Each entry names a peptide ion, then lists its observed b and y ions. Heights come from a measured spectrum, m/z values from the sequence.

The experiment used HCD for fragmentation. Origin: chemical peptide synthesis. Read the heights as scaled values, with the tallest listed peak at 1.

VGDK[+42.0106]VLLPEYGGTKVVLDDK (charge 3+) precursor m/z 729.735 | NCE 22
mz 147.113 abund 0.02 = y1
mz 157.097 abund 0.01 = b2
mz 262.140 abund 0.17 = y2
mz 272.124 abund 0.03 = b3
mz 442.230 abund 0.26 = b4
mz 490.251 abund 0.01 = y4
mz 541.298 abund 0.29 = b5
mz 597.822 abund 0.07 = y11++
mz 654.382 abund 0.17 = b6
mz 688.388 abund 0.01 = y6
mz 710.870 abund 0.87 = y13++
mz 767.412 abund 0.51 = y14++
mz 823.954 abund 1.00 = y15++
mz 873.488 abund 0.43 = y16++
mz 958.541 abund 0.06 = y17++
mz 963.533 abund 0.10 = b18++
mz 993.562 abund 0.02 = b9
mz 1016.054 abund 0.03 = y18++
mz 1031.573 abund 0.02 = y10
mz 1044.565 abund 0.09 = y19++
mz 1194.636 abund 0.01 = y11
mz 1420.732 abund 0.03 = y13

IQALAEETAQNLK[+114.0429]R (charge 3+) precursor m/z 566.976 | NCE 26
mz 175.119 abund 0.12 = y1
mz 242.150 abund 0.54 = b2
mz 313.187 abund 0.24 = b3
mz 322.696 abund 0.02 = y4++
mz 386.725 abund 0.06 = y5++
mz 417.257 abund 0.23 = y2
mz 422.243 abund 0.07 = y6++
mz 426.271 abund 0.06 = b4
mz 472.767 abund 0.08 = y7++
mz 497.308 abund 0.05 = b5
mz 530.341 abund 0.21 = y3
mz 537.289 abund 0.06 = y8++
mz 601.810 abund 0.12 = y9++
mz 626.351 abund 0.08 = b6
mz 637.328 abund 0.27 = y10++
mz 644.384 abund 0.52 = y4
mz 693.870 abund 0.18 = y11++
mz 729.389 abund 1.00 = y12++
mz 755.393 abund 0.24 = b7
mz 772.442 abund 0.41 = y5
mz 793.418 abund 0.21 = y13++
mz 843.480 abund 0.23 = y6
mz 856.441 abund 0.06 = b8
mz 927.478 abund 0.05 = b9
mz 944.527 abund 0.18 = y7
mz 1073.570 abund 0.11 = y8
mz 1202.612 abund 0.04 = y9
mz 1273.650 abund 0.04 = y10

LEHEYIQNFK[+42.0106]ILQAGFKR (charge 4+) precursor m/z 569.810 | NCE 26
mz 175.119 abund 0.06 = y1
mz 243.134 abund 0.20 = b2
mz 410.245 abund 0.41 = y7++
mz 417.252 abund 0.34 = y10+++
mz 457.224 abund 0.18 = b7++
mz 466.787 abund 0.73 = y8++
mz 507.304 abund 0.20 = y4
mz 509.235 abund 0.09 = b4
mz 514.246 abund 0.07 = b8++
mz 551.840 abund 0.99 = y9++
mz 578.341 abund 0.22 = y5
mz 625.374 abund 0.79 = y10++
mz 672.299 abund 0.54 = b5
mz 682.396 abund 1.00 = y11++
mz 706.399 abund 0.23 = y6
mz 746.425 abund 0.37 = y12++
mz 785.383 abund 0.54 = b6
mz 819.484 abund 0.26 = y7
mz 913.441 abund 0.10 = b7
mz 932.568 abund 0.17 = y8
mz 1027.484 abund 0.10 = b8
mz 1174.553 abund 0.08 = b9

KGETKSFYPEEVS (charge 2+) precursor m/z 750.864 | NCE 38
mz 106.050 abund 0.20 = y1
mz 186.124 abund 0.10 = b2
mz 205.118 abund 0.41 = y2
mz 315.166 abund 0.27 = b3
mz 334.161 abund 0.04 = y3
mz 416.214 abund 0.17 = b4
mz 471.240 abund 0.14 = b8++
mz 519.766 abund 0.12 = b9++
mz 544.309 abund 0.44 = b5
mz 560.256 abund 0.18 = y5
mz 584.288 abund 0.18 = b10++
mz 631.341 abund 0.10 = b6
mz 648.809 abund 0.18 = b11++
mz 778.409 abund 0.28 = b7
mz 941.473 abund 1.00 = b8
mz 1167.568 abund 0.14 = b10
mz 1296.611 abund 0.20 = b11

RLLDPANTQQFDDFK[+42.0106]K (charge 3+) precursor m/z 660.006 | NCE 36
mz 147.113 abund 0.06 = y1
mz 298.182 abund 0.08 = b5++
mz 317.218 abund 0.25 = y2
mz 383.277 abund 0.07 = b3
mz 441.246 abund 0.10 = b8++
mz 464.287 abund 0.15 = y3
mz 498.303 abund 1.00 = b4
mz 579.314 abund 0.11 = y4
mz 595.356 abund 0.09 = b5
mz 666.393 abund 0.35 = b6
mz 694.341 abund 0.14 = y5
mz 780.436 abund 0.30 = b7
mz 841.409 abund 0.22 = y6
mz 881.484 abund 0.05 = b8
mz 969.468 abund 0.07 = y7
mz 1009.543 abund 0.03 = b9

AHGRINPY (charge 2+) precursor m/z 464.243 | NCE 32
mz 182.081 abund 0.06 = y1
mz 209.103 abund 0.45 = b2
mz 211.617 abund 0.04 = b4++
mz 266.125 abund 0.01 = b3
mz 279.134 abund 0.65 = y2
mz 325.180 abund 0.23 = b6++
mz 373.706 abund 0.07 = b7++
mz 393.177 abund 0.03 = y3
mz 422.226 abund 0.09 = b4
mz 428.725 abund 0.66 = y7++
mz 535.310 abund 0.04 = b5
mz 649.353 abund 0.59 = b6
mz 662.362 abund 0.03 = y5
mz 719.383 abund 1.00 = y6
mz 856.442 abund 0.06 = y7

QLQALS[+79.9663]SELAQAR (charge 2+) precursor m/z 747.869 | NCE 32
mz 175.119 abund 1.00 = y1
mz 242.150 abund 0.84 = b2
mz 246.156 abund 0.52 = y2
mz 370.208 abund 0.66 = b3
mz 374.215 abund 0.61 = y3
mz 441.246 abund 0.22 = b4
mz 445.252 abund 0.83 = y4
mz 558.336 abund 0.86 = y5
mz 687.378 abund 0.48 = y6
mz 774.410 abund 0.87 = y7
mz 941.409 abund 0.69 = y8
mz 1125.530 abund 0.62 = y10

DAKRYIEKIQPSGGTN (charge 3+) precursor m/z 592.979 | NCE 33
mz 133.061 abund 1.00 = y1
mz 187.071 abund 0.02 = b2
mz 234.108 abund 0.15 = y2
mz 291.130 abund 0.02 = y3
mz 348.151 abund 0.02 = y4
mz 374.211 abund 0.02 = b6++
mz 438.732 abund 0.01 = b7++
mz 471.267 abund 0.05 = b4
mz 502.780 abund 0.09 = b8++
mz 532.236 abund 0.10 = y6
mz 559.322 abund 0.12 = b9++
mz 572.304 abund 0.04 = y11++
mz 623.351 abund 0.37 = b10++
mz 671.878 abund 0.06 = b11++
mz 715.394 abund 0.12 = b12++
mz 743.904 abund 0.15 = b13++
mz 747.415 abund 0.08 = b6
mz 772.415 abund 0.24 = b14++
mz 822.939 abund 0.30 = b15++
mz 876.457 abund 0.13 = b7
mz 1004.552 abund 0.06 = b8
mz 1117.636 abund 0.05 = b9
mz 1245.695 abund 0.08 = b10

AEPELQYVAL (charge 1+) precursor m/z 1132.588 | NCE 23
mz 427.182 abund 0.01 = b4
mz 540.266 abund 0.07 = b5
mz 593.329 abund 0.07 = y5
mz 668.325 abund 0.21 = b6
mz 706.413 abund 0.03 = y6
mz 831.388 abund 0.43 = b7
mz 930.457 abund 1.00 = b8
mz 932.509 abund 0.33 = y8
mz 1001.494 abund 0.49 = b9

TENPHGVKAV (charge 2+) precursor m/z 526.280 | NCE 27
mz 189.123 abund 0.40 = y2
mz 231.098 abund 0.90 = b2
mz 305.687 abund 0.30 = y6++
mz 317.218 abund 0.30 = y3
mz 345.140 abund 0.30 = b3
mz 354.214 abund 0.20 = y7++
mz 411.235 abund 0.60 = y8++
mz 432.222 abund 0.20 = b8++
mz 467.741 abund 0.80 = b9++
mz 473.308 abund 0.20 = y5
mz 475.756 abund 0.10 = y9++
mz 579.252 abund 0.20 = b5
mz 610.367 abund 0.30 = y6
mz 707.420 abund 1.00 = y7
mz 735.342 abund 0.50 = b7
mz 821.463 abund 0.60 = y8
mz 863.437 abund 0.30 = b8

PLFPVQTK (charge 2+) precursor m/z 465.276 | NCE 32
mz 147.113 abund 0.04 = y1
mz 211.144 abund 0.70 = b2
mz 248.160 abund 0.06 = y2
mz 286.674 abund 0.04 = y5++
mz 358.213 abund 0.24 = b3
mz 376.219 abund 0.20 = y3
mz 475.287 abund 0.06 = y4
mz 554.334 abund 0.10 = b5
mz 572.340 abund 1.00 = y5
mz 719.409 abund 0.96 = y6
mz 832.493 abund 0.27 = y7

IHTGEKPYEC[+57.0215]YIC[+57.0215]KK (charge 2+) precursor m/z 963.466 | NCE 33
mz 147.113 abund 0.05 = y1
mz 251.150 abund 1.00 = b2
mz 275.208 abund 0.19 = y2
mz 352.198 abund 0.31 = b3
mz 409.219 abund 0.05 = b4
mz 435.238 abund 0.41 = y3
mz 538.262 abund 0.21 = b5
mz 548.323 abund 0.10 = y4
mz 608.277 abund 0.04 = b10++
mz 630.791 abund 0.02 = y9++
mz 666.357 abund 0.21 = b6
mz 689.808 abund 0.08 = b11++
mz 694.839 abund 0.03 = y10++
mz 711.386 abund 0.05 = y5
mz 746.350 abund 0.04 = b12++
mz 763.410 abund 0.02 = b7
mz 787.871 abund 0.04 = y12++
mz 838.395 abund 0.28 = y13++
mz 871.416 abund 0.13 = y6
mz 890.413 abund 0.05 = b14++
mz 906.924 abund 0.25 = y14++
mz 926.473 abund 0.04 = b8
mz 1000.459 abund 0.06 = y7
mz 1055.516 abund 0.07 = b9
mz 1163.522 abund 0.03 = y8
mz 1215.546 abund 0.03 = b10
mz 1260.575 abund 0.64 = y9
mz 1378.610 abund 0.10 = b11
mz 1388.670 abund 0.12 = y10
mz 1491.694 abund 0.13 = b12
mz 1517.713 abund 0.02 = y11
mz 1574.734 abund 0.15 = y12
mz 1675.782 abund 0.23 = y13

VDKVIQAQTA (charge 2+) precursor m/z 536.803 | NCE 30
mz 191.103 abund 1.00 = y2
mz 215.103 abund 0.16 = b2
mz 319.161 abund 0.11 = y3
mz 342.208 abund 0.11 = b6++
mz 343.198 abund 0.23 = b3
mz 377.727 abund 0.08 = b7++
mz 390.198 abund 0.06 = y4
mz 441.756 abund 0.05 = b8++
mz 442.266 abund 0.47 = b4
mz 492.280 abund 0.15 = b9++
mz 518.257 abund 0.12 = y5
mz 555.350 abund 0.42 = b5
mz 631.341 abund 0.04 = y6
mz 683.409 abund 0.29 = b6
mz 754.446 abund 0.30 = b7
mz 882.504 abund 0.25 = b8
mz 973.531 abund 0.04 = y9